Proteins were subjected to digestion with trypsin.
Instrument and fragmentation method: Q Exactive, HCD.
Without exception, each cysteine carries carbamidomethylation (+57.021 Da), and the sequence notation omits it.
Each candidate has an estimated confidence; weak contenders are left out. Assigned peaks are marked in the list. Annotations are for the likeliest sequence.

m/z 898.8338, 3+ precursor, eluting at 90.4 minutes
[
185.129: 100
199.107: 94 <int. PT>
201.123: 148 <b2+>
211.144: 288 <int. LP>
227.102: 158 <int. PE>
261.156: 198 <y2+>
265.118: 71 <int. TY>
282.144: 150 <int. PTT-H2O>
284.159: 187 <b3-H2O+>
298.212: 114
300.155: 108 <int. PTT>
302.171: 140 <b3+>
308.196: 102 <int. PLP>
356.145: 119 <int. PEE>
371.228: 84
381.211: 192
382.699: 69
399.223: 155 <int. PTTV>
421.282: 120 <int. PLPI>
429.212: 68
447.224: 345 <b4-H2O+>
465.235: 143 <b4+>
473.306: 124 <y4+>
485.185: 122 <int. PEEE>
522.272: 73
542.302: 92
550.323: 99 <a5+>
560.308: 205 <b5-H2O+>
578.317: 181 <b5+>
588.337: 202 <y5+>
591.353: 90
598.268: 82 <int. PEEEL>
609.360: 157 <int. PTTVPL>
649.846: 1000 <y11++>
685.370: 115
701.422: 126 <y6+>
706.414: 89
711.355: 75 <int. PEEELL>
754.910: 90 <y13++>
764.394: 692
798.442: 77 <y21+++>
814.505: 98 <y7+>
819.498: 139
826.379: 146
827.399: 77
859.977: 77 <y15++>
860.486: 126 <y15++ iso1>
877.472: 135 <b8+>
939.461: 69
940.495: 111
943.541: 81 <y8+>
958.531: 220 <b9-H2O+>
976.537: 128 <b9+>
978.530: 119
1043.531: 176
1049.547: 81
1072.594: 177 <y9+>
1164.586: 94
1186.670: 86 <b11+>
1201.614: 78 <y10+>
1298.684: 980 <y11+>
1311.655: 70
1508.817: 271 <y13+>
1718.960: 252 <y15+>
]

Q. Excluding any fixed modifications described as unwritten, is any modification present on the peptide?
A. No modification to report.

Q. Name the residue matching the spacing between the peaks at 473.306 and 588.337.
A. Between the peaks lies a gap of 115.031, matching aspartate (D), for which the residue mass is 115.027.

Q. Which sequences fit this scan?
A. SLTYLPTTVPLPIPEEELLDLVNK - 99%